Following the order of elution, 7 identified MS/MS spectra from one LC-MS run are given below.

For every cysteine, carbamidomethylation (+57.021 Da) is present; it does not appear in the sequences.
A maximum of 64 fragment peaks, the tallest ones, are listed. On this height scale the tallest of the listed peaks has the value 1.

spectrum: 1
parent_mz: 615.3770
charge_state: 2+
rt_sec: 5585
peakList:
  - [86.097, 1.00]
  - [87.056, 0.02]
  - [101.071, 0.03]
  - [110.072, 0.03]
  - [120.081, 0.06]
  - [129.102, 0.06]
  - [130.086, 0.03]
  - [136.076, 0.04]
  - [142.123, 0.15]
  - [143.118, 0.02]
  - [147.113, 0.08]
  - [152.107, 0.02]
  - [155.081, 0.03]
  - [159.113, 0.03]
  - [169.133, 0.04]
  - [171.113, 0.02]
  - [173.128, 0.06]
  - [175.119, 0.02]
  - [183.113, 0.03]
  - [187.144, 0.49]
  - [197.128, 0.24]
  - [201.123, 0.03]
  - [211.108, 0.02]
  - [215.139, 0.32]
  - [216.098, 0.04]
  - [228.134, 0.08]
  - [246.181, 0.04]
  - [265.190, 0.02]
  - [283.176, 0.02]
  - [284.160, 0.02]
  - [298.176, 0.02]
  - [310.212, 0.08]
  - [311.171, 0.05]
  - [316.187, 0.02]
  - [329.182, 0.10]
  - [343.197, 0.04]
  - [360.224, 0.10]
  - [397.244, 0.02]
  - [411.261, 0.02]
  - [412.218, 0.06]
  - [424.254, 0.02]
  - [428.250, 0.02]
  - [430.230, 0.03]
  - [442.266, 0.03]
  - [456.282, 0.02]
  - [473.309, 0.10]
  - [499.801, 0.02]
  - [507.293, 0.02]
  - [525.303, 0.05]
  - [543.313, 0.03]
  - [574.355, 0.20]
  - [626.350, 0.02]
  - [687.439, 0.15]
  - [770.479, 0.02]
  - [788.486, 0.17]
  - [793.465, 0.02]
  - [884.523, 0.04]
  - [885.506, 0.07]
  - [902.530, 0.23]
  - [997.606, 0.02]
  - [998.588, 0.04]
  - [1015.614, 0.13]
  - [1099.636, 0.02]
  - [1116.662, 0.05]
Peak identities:
m/z 147.113: y1 +K
m/z 246.181: y2 +V
m/z 360.224: y3 +N
m/z 473.309: y4 +L
m/z 574.355: y5 +T
m/z 687.439: y6 +L
m/z 788.486: y7 +T
m/z 902.530: y8 +N
m/z 1015.614: y9 +L
m/z 1116.662: y10 +T
m/z 215.139: b2 +IT
m/z 442.266: b4 +LN
m/z 543.313: b5 +T
m/z 129.102: y1-18
m/z 130.086: y1-17
m/z 343.197: y3-17
m/z 456.282: y4-17
m/z 770.479: y7-18
m/z 884.523: y8-18
m/z 885.506: y8-17
m/z 997.606: y9-18
m/z 998.588: y9-17
m/z 499.801: y9-17^2+
m/z 1099.636: y10-17
m/z 197.128: b2-18
m/z 310.212: b3-18
m/z 424.254: b4-18
m/z 525.303: b5-18
m/z 187.144: a2
m/z 216.098: internal NT
m/z 228.134: internal LN
m/z 298.176: internal TLT-18
m/z 311.171: internal TLN-18
m/z 316.187: internal TLT
m/z 329.182: internal TLN
m/z 428.250: internal TLNV
m/z 430.230: internal TLNT
m/z 86.097: immonium L/I
m/z 87.056: immonium N
Putative IDs:
#1 ITLNTLTLNVK (0.99)
PTMs: none

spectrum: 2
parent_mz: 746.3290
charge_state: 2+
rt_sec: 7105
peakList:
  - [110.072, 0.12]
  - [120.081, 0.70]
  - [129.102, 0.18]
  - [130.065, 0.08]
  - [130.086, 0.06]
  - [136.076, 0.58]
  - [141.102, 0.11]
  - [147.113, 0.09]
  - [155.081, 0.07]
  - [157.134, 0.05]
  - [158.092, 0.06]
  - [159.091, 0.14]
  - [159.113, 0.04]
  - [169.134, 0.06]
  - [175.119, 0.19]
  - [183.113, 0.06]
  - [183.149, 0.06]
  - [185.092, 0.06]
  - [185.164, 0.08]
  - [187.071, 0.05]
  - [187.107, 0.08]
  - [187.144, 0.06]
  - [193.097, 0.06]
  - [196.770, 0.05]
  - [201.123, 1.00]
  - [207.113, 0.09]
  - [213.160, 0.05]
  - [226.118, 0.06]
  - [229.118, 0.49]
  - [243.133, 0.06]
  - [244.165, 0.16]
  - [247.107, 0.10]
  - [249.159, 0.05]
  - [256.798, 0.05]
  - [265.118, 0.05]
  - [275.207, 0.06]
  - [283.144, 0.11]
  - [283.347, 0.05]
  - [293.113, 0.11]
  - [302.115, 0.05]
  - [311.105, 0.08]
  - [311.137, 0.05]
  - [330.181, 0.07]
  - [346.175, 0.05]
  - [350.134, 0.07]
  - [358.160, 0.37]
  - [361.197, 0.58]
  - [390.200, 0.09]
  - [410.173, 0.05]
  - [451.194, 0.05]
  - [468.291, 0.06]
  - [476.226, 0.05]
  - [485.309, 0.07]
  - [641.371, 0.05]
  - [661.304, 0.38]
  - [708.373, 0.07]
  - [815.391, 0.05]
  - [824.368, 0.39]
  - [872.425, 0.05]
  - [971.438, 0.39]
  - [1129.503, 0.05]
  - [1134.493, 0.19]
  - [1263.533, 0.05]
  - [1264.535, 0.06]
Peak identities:
m/z 175.119: y1 +R
m/z 361.197: y2 +W
m/z 476.226: y3 +D
m/z 661.304: y5 +GQ
m/z 824.368: y6 +Y
m/z 971.438: y7 +F
m/z 1134.493: y8 +Y
m/z 1263.533: y9 +E
m/z 229.118: b2 +DL
m/z 358.160: b3 +E
m/z 158.092: y1-17
m/z 201.123: a2
m/z 243.133: internal LE
m/z 265.118: internal EY-28
m/z 283.144: internal YF-28
m/z 293.113: internal EY
m/z 302.115: internal DW
m/z 311.137: internal YF
m/z 120.081: immonium F
m/z 136.076: immonium Y
m/z 159.091: immonium W
m/z 1264.535: y9 iso1
Putative IDs:
#1 DLEYFYGQDWR (0.99)
PTMs: none

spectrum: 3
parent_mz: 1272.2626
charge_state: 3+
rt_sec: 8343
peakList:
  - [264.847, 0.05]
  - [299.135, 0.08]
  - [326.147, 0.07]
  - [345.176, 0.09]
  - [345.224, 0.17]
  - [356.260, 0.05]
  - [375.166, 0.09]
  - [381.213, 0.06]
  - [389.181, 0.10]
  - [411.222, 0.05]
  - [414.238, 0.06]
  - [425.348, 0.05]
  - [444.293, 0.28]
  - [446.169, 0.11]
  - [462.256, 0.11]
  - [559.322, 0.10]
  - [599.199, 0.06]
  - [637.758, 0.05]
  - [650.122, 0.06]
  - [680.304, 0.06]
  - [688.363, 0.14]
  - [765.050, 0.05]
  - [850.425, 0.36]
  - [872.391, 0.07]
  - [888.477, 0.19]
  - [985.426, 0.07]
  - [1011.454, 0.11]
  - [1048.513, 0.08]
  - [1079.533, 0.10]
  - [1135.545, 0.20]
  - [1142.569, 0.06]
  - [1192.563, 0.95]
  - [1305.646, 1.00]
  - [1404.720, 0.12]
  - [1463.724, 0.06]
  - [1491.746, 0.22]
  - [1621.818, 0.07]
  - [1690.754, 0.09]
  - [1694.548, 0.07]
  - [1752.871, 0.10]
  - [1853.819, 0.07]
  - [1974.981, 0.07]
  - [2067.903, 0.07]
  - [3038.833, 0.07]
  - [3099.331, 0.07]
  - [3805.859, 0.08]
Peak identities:
m/z 345.224: y3 +AVR
m/z 444.293: y4 +V
m/z 559.322: y5 +D
m/z 688.363: y6 +E
m/z 888.477: y8 +SL
m/z 1048.513: y9 +C
m/z 1135.545: y10 +S
m/z 1192.563: y11 +G
m/z 1305.646: y12 +I
m/z 1404.720: y13 +V
m/z 1491.746: y14 +S
m/z 446.169: b4
m/z 1011.454: b9
m/z 1690.754: b15
m/z 1853.819: b16 +Y
m/z 2067.903: b18 +DV
m/z 680.304: internal PGNYTF
Putative IDs:
#1 DMAQLSEVHPGNYTFYDVQQSVIGSCSLEDVAVR (0.90)
PTMs: only the fixed ones

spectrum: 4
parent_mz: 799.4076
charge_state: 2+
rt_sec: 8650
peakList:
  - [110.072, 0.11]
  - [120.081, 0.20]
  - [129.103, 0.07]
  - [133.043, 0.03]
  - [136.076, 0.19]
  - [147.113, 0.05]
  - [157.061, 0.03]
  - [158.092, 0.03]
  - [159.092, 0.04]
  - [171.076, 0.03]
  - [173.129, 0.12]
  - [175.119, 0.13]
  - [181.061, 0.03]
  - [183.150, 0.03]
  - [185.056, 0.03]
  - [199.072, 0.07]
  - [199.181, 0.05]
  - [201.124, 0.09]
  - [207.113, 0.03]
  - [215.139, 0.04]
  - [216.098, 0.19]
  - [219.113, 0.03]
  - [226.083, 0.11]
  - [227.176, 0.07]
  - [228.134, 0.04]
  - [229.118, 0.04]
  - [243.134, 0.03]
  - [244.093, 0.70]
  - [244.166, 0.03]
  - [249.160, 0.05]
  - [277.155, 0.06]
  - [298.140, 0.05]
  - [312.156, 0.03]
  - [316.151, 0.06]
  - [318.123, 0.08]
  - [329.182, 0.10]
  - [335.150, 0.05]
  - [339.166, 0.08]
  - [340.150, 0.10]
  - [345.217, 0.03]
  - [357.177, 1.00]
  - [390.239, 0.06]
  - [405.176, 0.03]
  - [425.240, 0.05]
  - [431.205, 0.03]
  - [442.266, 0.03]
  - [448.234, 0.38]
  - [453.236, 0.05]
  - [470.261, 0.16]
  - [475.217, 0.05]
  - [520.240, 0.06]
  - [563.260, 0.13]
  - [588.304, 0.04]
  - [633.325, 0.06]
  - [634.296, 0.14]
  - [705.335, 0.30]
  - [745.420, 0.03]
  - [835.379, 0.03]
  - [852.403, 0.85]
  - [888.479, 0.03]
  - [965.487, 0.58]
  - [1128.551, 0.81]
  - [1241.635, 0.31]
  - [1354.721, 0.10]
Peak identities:
m/z 175.119: y1 +R
m/z 335.150: y2 +C
m/z 448.234: y3 +L
m/z 563.260: y4 +D
m/z 634.296: y5 +A
m/z 705.335: y6 +A
m/z 852.403: y7 +F
m/z 965.487: y8 +I
m/z 1128.551: y9 +Y
m/z 1241.635: y10 +L
m/z 1354.721: y11 +L
m/z 244.093: b2 +NE
m/z 357.177: b3 +L
m/z 470.261: b4 +L
m/z 633.325: b5 +Y
m/z 158.092: y1-17
m/z 318.123: y2-17
m/z 431.205: y3-17
m/z 835.379: y7-17
m/z 226.083: b2-18
m/z 339.166: b3-18
m/z 340.150: b3-17
m/z 453.236: b4-17
m/z 216.098: a2
m/z 329.182: a3
m/z 442.266: a4
m/z 199.181: internal LL-28
m/z 201.124: internal DL-28
m/z 215.139: internal EL-28
m/z 219.113: internal FA
m/z 227.176: internal LL
m/z 229.118: internal DL
m/z 243.134: internal EL
m/z 249.160: internal LY-28
m/z 277.155: internal LY
m/z 390.239: internal LLY
m/z 405.176: internal FAAD
m/z 120.081: immonium F
m/z 133.043: immonium C(cam)
m/z 136.076: immonium Y
Putative IDs:
#1 NELLYIFAADLCR (0.99)
PTMs: only the fixed ones

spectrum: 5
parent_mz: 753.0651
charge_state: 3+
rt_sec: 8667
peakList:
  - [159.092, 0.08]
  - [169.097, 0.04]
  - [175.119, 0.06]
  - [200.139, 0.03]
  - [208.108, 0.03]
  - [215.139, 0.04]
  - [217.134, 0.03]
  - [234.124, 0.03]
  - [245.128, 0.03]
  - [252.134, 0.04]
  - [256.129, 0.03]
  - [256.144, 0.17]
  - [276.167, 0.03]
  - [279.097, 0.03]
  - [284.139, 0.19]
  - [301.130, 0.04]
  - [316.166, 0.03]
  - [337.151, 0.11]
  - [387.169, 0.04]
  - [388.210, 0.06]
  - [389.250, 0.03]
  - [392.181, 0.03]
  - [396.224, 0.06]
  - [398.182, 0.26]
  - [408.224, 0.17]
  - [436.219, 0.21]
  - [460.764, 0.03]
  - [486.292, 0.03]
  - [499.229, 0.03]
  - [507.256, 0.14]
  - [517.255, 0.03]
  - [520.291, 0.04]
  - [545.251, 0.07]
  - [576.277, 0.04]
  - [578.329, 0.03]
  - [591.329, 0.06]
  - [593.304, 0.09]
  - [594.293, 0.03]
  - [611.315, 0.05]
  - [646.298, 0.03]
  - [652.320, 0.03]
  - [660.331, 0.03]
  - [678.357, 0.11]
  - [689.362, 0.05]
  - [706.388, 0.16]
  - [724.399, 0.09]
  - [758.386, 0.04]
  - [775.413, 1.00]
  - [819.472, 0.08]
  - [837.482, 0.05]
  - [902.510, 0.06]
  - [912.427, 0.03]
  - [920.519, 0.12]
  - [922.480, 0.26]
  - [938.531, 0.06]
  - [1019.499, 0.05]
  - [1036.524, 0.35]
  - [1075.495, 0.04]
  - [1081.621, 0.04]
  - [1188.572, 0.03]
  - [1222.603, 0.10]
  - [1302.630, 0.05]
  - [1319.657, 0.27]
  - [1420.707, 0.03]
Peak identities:
m/z 175.119: y1 +R
m/z 276.167: y2 +T
m/z 389.250: y3 +I
m/z 520.291: y4 +M
m/z 591.329: y5 +A
m/z 678.357: y6 +S
m/z 775.413: y7 +P
m/z 388.210: y7^2+
m/z 922.480: y8 +F
m/z 1036.524: y9 +N
m/z 1222.603: y10 +W
m/z 1319.657: y11 +P
m/z 660.331: y11^2+
m/z 1420.707: y12 +T
m/z 611.315: b7
m/z 724.399: b8 +I
m/z 837.482: b9 +I
m/z 938.531: b10 +T
m/z 252.134: y4-17^2+
m/z 758.386: y7-17
m/z 1019.499: y9-17
m/z 1302.630: y11-17
m/z 208.108: b2-18
m/z 337.151: b4-17
m/z 436.219: b5-17
m/z 507.256: b6-17
m/z 593.304: b7-18
m/z 594.293: b7-17
m/z 706.388: b8-18
m/z 819.472: b9-18
m/z 920.519: b10-18
m/z 169.097: internal PA
m/z 215.139: internal IT
m/z 217.134: internal FP-28
m/z 245.128: internal FP
m/z 256.129: internal PSA
m/z 256.144: internal PW-28
m/z 284.139: internal PW
m/z 301.130: internal WN
m/z 387.169: internal PSAM
m/z 396.224: internal PAGVA
m/z 398.182: internal PWN
m/z 499.229: internal TPWN
m/z 545.251: internal PWNF
m/z 159.092: immonium W
Putative IDs:
#1 QPAGVASIITPWNFPSAMITR (0.99)
PTMs: none

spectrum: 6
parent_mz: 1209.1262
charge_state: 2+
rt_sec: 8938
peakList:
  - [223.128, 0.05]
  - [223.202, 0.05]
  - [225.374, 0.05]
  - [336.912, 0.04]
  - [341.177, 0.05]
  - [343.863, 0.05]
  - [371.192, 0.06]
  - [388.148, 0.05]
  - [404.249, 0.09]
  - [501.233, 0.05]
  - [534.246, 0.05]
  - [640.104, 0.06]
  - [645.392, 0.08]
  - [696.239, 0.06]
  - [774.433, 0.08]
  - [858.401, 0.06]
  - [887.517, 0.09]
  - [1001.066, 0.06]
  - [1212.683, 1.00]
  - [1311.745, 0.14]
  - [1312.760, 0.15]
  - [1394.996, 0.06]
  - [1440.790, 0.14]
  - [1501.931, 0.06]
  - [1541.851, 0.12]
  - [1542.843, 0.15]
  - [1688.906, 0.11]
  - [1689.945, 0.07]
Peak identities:
m/z 404.249: y4
m/z 645.392: y6 +QL
m/z 774.433: y7 +E
m/z 887.517: y8 +L
m/z 1212.683: y11 +PEV
m/z 1311.745: y12 +V
m/z 1440.790: y13 +E
m/z 1541.851: y14 +T
m/z 1688.906: y15 +F
m/z 858.401: b8-18
m/z 371.192: internal LEQ
m/z 388.148: internal GSNE
m/z 1312.760: y12 iso1
m/z 1542.843: y14 iso1
Putative IDs:
#1 LDLGSNEFTEVPEVLEQLSGIK (0.90)
PTMs: none

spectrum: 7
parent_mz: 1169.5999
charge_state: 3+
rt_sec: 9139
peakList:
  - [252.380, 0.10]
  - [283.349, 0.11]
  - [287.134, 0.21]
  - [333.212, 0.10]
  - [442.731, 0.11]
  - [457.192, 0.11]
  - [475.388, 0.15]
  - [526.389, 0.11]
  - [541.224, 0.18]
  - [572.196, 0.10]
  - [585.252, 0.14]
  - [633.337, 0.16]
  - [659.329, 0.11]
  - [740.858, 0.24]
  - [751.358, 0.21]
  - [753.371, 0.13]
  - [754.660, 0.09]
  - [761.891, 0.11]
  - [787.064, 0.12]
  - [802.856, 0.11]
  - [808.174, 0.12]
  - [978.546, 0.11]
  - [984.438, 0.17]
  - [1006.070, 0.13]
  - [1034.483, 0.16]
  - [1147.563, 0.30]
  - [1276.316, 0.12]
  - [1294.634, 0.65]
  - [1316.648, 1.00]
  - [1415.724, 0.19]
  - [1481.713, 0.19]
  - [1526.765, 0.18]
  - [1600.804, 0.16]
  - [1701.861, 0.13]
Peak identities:
m/z 333.212: y3 +VSK
m/z 633.337: y5 +NW
m/z 1316.648: y11
m/z 1415.724: y12 +V
m/z 1600.804: y14 +GQ
m/z 1701.861: y15 +T
m/z 541.224: b6
m/z 751.358: b8 +PL
m/z 1034.483: b11 +PEG
m/z 1147.563: b12 +L
m/z 1294.634: b13 +F
m/z 1526.765: y13-17
m/z 287.134: internal TGQ
m/z 457.192: internal PTEE
m/z 585.252: internal PTEEQ
Putative IDs:
#1 APGGEEPLPEGLFWLLVTGQVPTEEQVNWVSK (0.90)
PTMs: none

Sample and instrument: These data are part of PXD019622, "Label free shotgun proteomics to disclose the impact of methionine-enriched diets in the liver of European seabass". The sample comes from Dicentrarchus labrax. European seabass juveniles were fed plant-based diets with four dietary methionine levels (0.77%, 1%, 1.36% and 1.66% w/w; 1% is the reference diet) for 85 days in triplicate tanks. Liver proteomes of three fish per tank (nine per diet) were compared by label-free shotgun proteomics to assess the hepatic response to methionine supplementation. Experimental condition: material: liver; time: 85 days of feeding. The digest was prepared with trypsin. Instrument used: Q Exactive.